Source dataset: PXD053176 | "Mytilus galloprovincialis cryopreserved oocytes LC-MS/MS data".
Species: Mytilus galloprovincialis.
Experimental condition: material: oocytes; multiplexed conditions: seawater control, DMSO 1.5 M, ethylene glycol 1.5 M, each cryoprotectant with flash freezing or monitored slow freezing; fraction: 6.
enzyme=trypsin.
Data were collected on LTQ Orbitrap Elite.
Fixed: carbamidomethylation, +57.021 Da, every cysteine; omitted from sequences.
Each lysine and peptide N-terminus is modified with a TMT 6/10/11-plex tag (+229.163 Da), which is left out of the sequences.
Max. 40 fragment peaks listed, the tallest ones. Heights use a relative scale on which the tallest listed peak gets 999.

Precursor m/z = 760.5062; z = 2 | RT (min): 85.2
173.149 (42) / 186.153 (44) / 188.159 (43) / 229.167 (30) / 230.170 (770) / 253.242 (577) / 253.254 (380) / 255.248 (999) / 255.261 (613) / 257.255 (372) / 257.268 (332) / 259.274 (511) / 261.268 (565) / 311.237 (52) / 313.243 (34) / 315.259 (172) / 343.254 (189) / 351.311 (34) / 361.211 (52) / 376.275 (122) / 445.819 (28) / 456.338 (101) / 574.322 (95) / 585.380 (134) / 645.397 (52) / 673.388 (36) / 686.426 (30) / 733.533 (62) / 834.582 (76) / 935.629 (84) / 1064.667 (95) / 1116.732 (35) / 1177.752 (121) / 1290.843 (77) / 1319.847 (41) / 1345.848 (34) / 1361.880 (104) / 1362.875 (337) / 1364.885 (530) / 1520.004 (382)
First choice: LLETTKK (confidence 90%)
Modified residues: only the fixed ones
Calculated monoisotopic mass: 1518.9954 Da
Precursor mass error: +1.6 ppm
Bonds covered: 6 of 6
Observed mass: 1518.998 Da
Order taken from the database: none
Marked peaks:
tag ion 230.170
parent 1520.004
b1 343.254
a1 315.259
b3 585.380
y1 376.275
y6 1177.752
b2 456.338
y5 1064.667
y4 935.629
y3 834.582
y2 733.533
b4 686.426